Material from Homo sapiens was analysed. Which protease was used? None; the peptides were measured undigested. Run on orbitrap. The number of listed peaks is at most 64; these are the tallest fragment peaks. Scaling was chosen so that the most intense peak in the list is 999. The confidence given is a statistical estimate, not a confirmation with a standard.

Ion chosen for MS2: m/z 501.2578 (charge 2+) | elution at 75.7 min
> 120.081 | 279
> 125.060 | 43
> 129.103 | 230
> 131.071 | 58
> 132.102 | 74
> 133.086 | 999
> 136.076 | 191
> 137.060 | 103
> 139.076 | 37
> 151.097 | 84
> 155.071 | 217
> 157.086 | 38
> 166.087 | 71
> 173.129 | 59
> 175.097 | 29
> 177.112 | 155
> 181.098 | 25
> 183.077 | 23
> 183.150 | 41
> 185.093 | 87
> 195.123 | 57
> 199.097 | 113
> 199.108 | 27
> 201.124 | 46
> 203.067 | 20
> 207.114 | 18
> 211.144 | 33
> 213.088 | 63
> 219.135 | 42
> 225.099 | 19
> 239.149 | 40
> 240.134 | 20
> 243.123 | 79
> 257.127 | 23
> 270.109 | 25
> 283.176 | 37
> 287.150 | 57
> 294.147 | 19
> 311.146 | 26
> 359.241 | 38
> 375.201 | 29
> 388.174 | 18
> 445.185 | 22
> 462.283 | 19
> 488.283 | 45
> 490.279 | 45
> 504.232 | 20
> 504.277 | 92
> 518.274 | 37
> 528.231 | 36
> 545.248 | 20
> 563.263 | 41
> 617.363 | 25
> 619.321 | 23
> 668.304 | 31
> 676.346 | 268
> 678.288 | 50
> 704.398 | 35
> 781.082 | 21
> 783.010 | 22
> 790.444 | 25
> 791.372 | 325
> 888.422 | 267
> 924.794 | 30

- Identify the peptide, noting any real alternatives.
  1. LPDGMEARL: 0.99

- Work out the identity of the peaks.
  132.102: y_1, 359.241: y_3, 488.283: y_4, 619.321: y_5, 676.346: y_6, 791.372: y_7, 888.422: y_8, 211.144: b_2, 183.150: a_2, 270.109: int PDG

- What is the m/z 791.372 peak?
  That peak, m/z 791.372, is y_7: the last 7 residues (DGMEARL), charge 1+.

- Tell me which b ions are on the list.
  b2.

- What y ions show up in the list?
  y1, y3, y4, y5, y6, y7 and y8.

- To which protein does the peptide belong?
  Sarcolemmal membrane-associated protein (SLMAP, Q14BN4), residues 129 to 137.